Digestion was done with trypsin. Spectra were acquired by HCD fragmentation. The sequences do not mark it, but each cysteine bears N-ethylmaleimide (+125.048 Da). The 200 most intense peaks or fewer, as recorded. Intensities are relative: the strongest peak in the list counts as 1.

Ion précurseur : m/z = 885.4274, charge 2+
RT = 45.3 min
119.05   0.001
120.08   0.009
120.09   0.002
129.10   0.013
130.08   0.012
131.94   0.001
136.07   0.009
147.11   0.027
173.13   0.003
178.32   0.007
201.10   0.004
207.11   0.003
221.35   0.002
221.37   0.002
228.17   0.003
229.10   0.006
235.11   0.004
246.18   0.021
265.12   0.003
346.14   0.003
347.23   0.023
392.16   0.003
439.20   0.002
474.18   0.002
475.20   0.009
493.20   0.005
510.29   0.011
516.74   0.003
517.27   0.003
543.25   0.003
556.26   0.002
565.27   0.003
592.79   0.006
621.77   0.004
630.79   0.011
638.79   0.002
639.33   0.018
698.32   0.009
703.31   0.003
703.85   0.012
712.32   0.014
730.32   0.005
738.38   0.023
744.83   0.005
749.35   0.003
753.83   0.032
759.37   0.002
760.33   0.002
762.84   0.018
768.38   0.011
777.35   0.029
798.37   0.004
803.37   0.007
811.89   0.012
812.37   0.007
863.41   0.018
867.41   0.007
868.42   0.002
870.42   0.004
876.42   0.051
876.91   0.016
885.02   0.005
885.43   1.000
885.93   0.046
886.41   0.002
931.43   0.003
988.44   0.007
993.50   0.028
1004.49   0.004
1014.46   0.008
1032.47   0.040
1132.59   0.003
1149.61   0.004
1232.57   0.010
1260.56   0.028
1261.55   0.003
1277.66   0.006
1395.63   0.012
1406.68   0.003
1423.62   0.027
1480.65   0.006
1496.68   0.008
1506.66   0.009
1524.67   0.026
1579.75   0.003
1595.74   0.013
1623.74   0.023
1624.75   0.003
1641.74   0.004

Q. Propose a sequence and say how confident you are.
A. FSEEQRPGTPMYTVK (0.99)

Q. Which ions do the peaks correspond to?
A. y1 at 147.11, y2 at 246.18, y3 at 347.23, y4 at 510.29, y6 at 738.38, y9 at 993.50, y10 at 1149.61, y11 at 1277.66, y11²⁺ at 639.33, y12²⁺ at 703.85, y13²⁺ at 768.38, y14²⁺ at 811.89, b2 at 235.11, b6 at 777.35, b8 at 931.43, b9 at 1032.47, b9²⁺ at 516.74, b10²⁺ at 565.27, b11 at 1260.56, b11²⁺ at 630.79, b12 at 1423.62, b12²⁺ at 712.32, b13 at 1524.67, b13²⁺ at 762.84, b14 at 1623.74, b14²⁺ at 812.37, y1-H2O at 129.10, y1-NH3 at 130.08, y2-H2O at 228.17, y10-NH3 at 1132.59, y13-H2O²⁺ at 759.37, b3-H2O at 346.14, b6-NH3 at 760.33, b9-H2O at 1014.46, b10-H2O²⁺ at 556.26, b11-H2O²⁺ at 621.77, b12-H2O²⁺ at 703.31, b13-H2O at 1506.66, b13-H2O²⁺ at 753.83, b14-H2O²⁺ at 803.37, a2 at 207.11, a6 at 749.35, a11 at 1232.57, a12 at 1395.63, a13 at 1496.68, a14 at 1595.74, precursor-H2O²⁺ at 876.42, precursor²⁺ at 885.43, PM-CO internal at 201.10, PM internal at 229.10, YT internal at 265.12, PMY internal at 392.16, SEEQ internal at 474.18, EEQR internal at 543.25, Imm-F at 120.08, Imm-Y at 136.07, precursor²⁺ iso1 at 885.93, b14 iso1 at 1624.75

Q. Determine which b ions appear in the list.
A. b2, b6, b8, b9, b10, b11, b12, b13 and b14.